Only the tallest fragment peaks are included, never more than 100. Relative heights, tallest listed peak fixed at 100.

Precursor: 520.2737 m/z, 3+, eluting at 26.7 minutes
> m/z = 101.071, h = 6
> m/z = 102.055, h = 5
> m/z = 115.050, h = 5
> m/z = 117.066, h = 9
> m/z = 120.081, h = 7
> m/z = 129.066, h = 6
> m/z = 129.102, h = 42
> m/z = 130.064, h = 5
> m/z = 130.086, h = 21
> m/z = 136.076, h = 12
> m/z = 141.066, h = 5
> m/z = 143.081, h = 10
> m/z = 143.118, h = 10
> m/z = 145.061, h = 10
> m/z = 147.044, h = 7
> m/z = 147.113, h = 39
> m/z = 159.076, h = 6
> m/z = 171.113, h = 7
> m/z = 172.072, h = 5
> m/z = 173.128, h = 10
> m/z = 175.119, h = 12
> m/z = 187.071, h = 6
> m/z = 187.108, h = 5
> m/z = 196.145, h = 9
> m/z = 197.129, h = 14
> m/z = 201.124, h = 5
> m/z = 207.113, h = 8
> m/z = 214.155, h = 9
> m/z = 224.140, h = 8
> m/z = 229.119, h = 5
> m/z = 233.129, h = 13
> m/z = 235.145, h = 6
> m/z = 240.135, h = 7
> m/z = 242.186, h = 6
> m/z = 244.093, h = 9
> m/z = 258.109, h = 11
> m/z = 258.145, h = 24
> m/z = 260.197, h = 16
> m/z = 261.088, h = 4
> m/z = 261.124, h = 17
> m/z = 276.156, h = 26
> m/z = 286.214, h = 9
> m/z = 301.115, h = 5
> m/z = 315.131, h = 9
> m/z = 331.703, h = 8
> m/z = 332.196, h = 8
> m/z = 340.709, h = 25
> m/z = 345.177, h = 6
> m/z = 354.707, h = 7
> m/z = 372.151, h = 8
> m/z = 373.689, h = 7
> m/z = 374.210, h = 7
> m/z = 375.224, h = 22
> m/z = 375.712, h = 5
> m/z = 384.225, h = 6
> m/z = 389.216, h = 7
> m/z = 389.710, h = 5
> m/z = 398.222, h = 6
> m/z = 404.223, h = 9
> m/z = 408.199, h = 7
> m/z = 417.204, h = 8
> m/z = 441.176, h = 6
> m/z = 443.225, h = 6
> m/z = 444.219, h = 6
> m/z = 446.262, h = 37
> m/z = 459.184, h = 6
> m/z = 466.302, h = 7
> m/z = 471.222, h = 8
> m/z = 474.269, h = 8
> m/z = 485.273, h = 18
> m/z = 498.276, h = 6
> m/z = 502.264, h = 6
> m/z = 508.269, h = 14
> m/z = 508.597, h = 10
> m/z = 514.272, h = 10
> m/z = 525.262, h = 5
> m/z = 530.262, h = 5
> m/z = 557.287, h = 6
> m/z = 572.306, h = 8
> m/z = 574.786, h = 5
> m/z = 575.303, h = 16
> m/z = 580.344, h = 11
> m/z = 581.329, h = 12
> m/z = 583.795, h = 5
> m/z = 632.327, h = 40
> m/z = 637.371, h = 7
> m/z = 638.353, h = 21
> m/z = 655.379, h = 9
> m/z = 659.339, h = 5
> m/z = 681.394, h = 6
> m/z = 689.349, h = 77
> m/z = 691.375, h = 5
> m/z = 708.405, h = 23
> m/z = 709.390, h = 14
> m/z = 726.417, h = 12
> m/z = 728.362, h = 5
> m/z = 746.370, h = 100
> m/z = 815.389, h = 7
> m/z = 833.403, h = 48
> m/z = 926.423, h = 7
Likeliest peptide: QLKLDGASGGGEAVEK
Reliability: very high
Modified residues: none
Calculated monoisotopic mass: 1557.7999 Da
Error: -0.4 ppm
Bonds covered: 11 of 15
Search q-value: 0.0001
Precursor neutral mass: 1557.799 Da
Identified fragments: [(147.113, "y1"), (276.156, "y2"), (375.224, "y3"), (446.262, "y4"), (575.303, "y5"), (632.327, "y6"), (689.349, "y7"), (345.177, "y7^2"), (746.370, "y8"), (373.689, "y8^2"), (833.403, "y9"), (417.204, "y9^2"), (659.339, "y14^2"), (655.379, "b6"), (726.417, "b7"), (557.287, "b12^2"), (129.102, "y1-18"), (130.086, "y1-17"), (258.145, "y2-18"), (728.362, "y8-18"), (815.389, "y9-18"), (408.199, "y9-18^2"), (224.140, "b2-18"), (466.302, "b4-17"), (580.344, "b5-18"), (581.329, "b5-17"), (637.371, "b6-18"), (638.353, "b6-17"), (708.405, "b7-18"), (709.390, "b7-17"), (354.707, "b7-18^2"), (398.222, "b8-18^2"), (583.795, "b13-18^2"), (101.071, "a1"), (214.155, "a2"), (514.272, "prec-18^3"), (115.050, "int(GG)"), (117.066, "int(SG-28)"), (129.066, "int(GA)"), (141.066, "int(AS-18)"), (143.118, "int(AV-28)"), (145.061, "int(SG)"), (159.076, "int(AS)"), (171.113, "int(AV)"), (172.072, "int(GGG)"), (187.071, "int(GE)"), (201.124, "int(LD-28)"), (229.119, "int(LD)"), (242.186, "int(LK)"), (244.093, "int(DGA)"), (258.109, "int(GEA)"), (301.115, "int(GGGE)"), (315.131, "int(GGEA)"), (102.055, "immonium E")]

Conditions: The sample was obtained from Lathyrus oleraceus. Experimental condition: material: chloroplast membrane fraction; extract: sucrose gradient membrane fraction, in-gel tryptic digest. Digested with trypsin. The spectra were recorded on Orbitrap Eclipse.